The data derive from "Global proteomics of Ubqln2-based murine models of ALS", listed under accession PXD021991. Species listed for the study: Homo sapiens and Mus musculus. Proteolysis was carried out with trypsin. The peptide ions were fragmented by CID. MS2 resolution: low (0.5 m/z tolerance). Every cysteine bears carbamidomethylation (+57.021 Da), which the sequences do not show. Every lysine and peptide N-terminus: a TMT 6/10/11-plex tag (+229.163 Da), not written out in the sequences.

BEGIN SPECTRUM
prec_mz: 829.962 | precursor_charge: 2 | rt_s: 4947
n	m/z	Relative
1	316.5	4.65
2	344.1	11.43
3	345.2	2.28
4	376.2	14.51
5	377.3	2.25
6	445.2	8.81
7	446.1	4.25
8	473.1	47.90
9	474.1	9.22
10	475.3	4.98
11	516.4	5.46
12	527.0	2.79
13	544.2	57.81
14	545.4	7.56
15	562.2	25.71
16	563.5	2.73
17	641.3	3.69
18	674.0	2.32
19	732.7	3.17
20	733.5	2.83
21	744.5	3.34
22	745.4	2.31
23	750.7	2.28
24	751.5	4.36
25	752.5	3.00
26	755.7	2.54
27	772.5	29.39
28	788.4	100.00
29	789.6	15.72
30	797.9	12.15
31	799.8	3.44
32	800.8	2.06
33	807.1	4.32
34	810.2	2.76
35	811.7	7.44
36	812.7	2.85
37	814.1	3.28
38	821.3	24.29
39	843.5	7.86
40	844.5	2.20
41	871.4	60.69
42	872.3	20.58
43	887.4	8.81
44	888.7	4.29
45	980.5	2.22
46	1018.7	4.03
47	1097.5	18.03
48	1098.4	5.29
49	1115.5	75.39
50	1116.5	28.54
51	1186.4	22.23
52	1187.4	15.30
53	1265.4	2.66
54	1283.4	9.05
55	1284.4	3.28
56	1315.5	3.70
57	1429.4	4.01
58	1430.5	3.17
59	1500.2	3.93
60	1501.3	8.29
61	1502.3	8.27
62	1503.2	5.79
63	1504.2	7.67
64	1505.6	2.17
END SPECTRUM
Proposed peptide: NEAPMVPESVK
P(correct): 99%
Modifications: only the fixed ones | Formula: C67[13C]8H125N15[15N]2O22S | Theoretical neutral mass: 1657.9115 Da | Matched intensity: 71% | Protein: Microtubule-associated protein 6 (Map6, Q7TSJ2) | Protein positions: 751-761 | Protein's organism: Mus musculus | Residues the ladder does not order: P7-E8, S9-V10
Peak annotations: [(376.2, "y(1)"), (562.2, "y(3)"), (788.4, "y(5)"), (887.4, "y(6)"), (1115.5, "y(8)"), (1186.4, "y(9)"), (1315.5, "y(10)"), (344.1, "b(1)"), (473.1, "b(2)"), (544.2, "b(3)"), (641.3, "b(4)"), (871.4, "b(6)"), (1097.5, "b(8)"), (1283.4, "b(10)"), (527.0, "b(3)-NH3"), (1265.4, "b(10)-H2O"), (445.2, "a(2)"), (377.3, "y(1) isotope"), (474.1, "b(2) isotope"), (872.3, "b(6) isotope"), (1098.4, "b(8) isotope"), (1116.5, "y(8) isotope"), (1187.4, "y(9) isotope"), (1284.4, "b(10) isotope")]